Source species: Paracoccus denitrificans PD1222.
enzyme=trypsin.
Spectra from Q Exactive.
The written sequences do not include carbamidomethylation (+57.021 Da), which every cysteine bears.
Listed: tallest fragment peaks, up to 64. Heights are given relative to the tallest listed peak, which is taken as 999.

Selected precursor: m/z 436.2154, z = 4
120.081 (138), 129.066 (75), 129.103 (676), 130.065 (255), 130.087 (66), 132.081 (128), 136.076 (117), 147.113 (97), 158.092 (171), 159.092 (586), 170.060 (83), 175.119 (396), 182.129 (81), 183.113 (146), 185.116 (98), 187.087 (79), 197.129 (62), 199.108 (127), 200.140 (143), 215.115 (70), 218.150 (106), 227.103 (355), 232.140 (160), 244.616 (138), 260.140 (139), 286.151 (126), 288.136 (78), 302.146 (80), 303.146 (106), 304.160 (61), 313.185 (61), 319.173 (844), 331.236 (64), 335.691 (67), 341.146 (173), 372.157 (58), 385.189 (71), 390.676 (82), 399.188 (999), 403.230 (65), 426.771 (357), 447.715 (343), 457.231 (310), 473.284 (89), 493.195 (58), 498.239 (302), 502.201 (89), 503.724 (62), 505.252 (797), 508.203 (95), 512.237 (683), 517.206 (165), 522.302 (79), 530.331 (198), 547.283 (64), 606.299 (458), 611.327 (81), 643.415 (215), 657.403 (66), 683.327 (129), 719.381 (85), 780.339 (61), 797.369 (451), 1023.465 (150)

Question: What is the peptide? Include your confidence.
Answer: YRHPENPEITWSGR
Match confidence: 0.99
Competing matches: none

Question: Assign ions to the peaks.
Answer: 399.188 b6++, 319.173 y3, 505.252 y4, 512.237 b8++, 159.092 imm W, 606.299 y5, 797.369 b6, 175.119 y1, 227.103 internal PE, 447.715 b7++, 457.231 b3, 341.146 internal PEN, 158.092 y1-NH3, 232.140 y2, 1023.465 b8, 260.140 internal TW-CO, 244.616 y4-NH3++, 683.327 b5, 199.108 internal PE-CO, 136.076 imm Y, 303.146 b2-NH3, 719.381 y6, 390.676 b6-NH3++, 302.146 y3-NH3, 288.136 internal TW, 215.115 y2-NH3, 503.724 b8-NH3++, 780.339 b6-NH3